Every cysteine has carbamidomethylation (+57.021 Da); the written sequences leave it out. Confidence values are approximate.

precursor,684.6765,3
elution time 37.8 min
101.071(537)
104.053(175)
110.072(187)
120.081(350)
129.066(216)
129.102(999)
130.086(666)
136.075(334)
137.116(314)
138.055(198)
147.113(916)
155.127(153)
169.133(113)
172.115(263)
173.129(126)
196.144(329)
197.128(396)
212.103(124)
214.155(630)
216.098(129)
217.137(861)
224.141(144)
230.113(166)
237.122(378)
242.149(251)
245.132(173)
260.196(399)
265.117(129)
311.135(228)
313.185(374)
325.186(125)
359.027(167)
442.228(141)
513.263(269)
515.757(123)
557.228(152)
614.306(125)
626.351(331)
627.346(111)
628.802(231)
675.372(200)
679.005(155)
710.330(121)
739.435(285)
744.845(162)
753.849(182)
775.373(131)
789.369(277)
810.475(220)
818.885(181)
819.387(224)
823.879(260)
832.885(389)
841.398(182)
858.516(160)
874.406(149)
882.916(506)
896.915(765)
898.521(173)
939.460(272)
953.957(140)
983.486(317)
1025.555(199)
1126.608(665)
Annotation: 101.07: immonium Q | 120.08: immonium F | 129.10: y(1)-H2O | 130.09: y(1)-NH3 | 136.08: immonium Y | 147.11: y(1) | 260.20: y(2) | 515.76: b(8)++ | 557.23: b(4) | 628.80: b(10)++ | 679.01: precursor-NH3+++ | 710.33: b(11)++ | 744.85: b(12)-H2O++ | 753.85: b(12)++ | 789.37: b(13)++ | 823.88: b(14)-H2O++ | 832.89: b(14)++ | 874.41: b(7) | 896.92: b(15)++
Leading candidate: (+27.99)-NREELGFRPEYSASQLK
Conf.: 0.65
Alternatives: none close

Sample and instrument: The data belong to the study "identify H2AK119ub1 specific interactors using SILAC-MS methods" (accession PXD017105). Source species: Homo sapiens. The digest was prepared with trypsin. The mass spectrometer used was Q Exactive, with HCD as the fragmentation method.